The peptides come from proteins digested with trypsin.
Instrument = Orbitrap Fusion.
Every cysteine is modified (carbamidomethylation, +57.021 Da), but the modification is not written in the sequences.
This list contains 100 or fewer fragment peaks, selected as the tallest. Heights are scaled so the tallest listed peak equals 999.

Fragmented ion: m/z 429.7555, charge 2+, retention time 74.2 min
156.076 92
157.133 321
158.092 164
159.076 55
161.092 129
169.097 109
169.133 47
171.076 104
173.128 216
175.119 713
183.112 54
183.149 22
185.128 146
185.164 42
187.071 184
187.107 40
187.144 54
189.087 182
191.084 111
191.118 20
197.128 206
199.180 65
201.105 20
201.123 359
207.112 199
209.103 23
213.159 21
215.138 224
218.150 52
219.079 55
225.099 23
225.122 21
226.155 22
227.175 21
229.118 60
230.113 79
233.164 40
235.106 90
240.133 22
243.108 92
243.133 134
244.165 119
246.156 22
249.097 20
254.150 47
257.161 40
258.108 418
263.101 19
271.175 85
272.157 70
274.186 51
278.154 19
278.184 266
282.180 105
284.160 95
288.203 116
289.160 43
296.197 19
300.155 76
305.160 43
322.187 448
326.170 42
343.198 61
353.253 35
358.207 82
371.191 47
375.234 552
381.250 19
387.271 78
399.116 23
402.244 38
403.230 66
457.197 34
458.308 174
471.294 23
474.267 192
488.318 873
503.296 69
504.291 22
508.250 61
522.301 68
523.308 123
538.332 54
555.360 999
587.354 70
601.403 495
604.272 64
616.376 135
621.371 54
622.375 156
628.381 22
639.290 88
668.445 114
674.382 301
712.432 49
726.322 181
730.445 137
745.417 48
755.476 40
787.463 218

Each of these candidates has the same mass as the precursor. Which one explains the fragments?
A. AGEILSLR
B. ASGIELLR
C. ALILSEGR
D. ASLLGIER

A; AGEILSLR.

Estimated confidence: 99%
Fragment assignments: y1+ (175.119) | y2+ (288.203) | y3+ (375.234) | y4+ (488.318) | y5+ (601.403) | y6+ (730.445) | y7+ (787.463) | b3+ (258.108) | b4+ (371.191) | y1-NH3+ (158.092) | y2-NH3+ (271.175) | y3-NH3+ (358.207) | y4-NH3+ (471.294) | y6-H2O+ (712.432) | a3+ (230.113) | a4+ (343.198) | GEI internal (300.155)
Probable second peptide in the scan: TSLPALVR (2+), giving b2+ (189.087) | y2+ (274.186) | y3+ (387.271) | y4+ (458.308) | y5+ (555.360) | y6+ (668.445) | y7+ (755.476)